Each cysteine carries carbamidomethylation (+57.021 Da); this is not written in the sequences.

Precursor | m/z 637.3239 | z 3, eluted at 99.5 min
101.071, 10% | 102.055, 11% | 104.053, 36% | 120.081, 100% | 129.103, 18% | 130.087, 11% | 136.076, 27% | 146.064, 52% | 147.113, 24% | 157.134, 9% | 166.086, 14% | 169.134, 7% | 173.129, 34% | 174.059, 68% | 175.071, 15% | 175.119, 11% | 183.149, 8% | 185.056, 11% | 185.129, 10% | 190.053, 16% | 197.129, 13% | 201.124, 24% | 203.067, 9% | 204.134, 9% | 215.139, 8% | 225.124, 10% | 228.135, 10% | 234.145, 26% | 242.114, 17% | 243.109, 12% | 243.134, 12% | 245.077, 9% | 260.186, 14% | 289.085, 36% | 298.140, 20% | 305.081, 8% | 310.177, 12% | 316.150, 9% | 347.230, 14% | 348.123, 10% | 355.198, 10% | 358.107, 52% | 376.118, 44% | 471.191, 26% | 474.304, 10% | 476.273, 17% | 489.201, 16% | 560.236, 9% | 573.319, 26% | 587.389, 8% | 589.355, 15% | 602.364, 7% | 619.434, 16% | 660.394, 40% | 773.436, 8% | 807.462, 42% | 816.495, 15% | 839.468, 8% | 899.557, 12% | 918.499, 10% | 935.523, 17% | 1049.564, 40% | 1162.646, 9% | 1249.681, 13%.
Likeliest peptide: (+42.01)-MDSLATSINQFALELSK
Assignment confidence: near certain
Molecular formula: C83H136N20O29S; Precursor error: -0.2 ppm; Cleavages seen: 16 of 16; Protein: Serpin B10 (SERPINB10, P48595); Protein positions: 1-17
Explained peaks: {"101.071": "Imm-Q", "102.055": "Imm-E", "104.053": "Imm-M", "120.081": "Imm-F", "129.103": "y1-H2O", "130.087": "y1-NH3", "146.064": "a1", "147.113": "y1", "157.134": "int LA-CO", "173.129": "int SL-CO", "174.059": "b1", "175.071": "int DS-CO", "185.056": "int DS-H2O", "185.129": "int LA", "201.124": "int SL", "203.067": "int DS", "215.139": "int LE-CO", "225.124": "int LE-H2O", "228.135": "int IN", "234.145": "y2", "243.109": "int NQ", "243.134": "int LE", "289.085": "b2", "298.140": "int DSL-H2O", "316.150": "int DSL", "347.230": "y3", "348.123": "a3", "358.107": "b3-H2O", "376.118": "b3", "471.191": "b4-H2O", "476.273": "y4", "489.201": "b4", "560.236": "b5", "573.319": "y10-NH3^2", "589.355": "y5", "660.394": "y6", "807.462": "y7", "918.499": "y8-NH3", "935.523": "y8", "1049.564": "y9", "1162.646": "y10", "1249.681": "y11"}

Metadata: The sample comes from Homo sapiens. Conditions of this sample: material: saliva; clinical group: healthy; fraction: 3. Proteolytic enzyme: trypsin. Peptides were fragmented with HCD.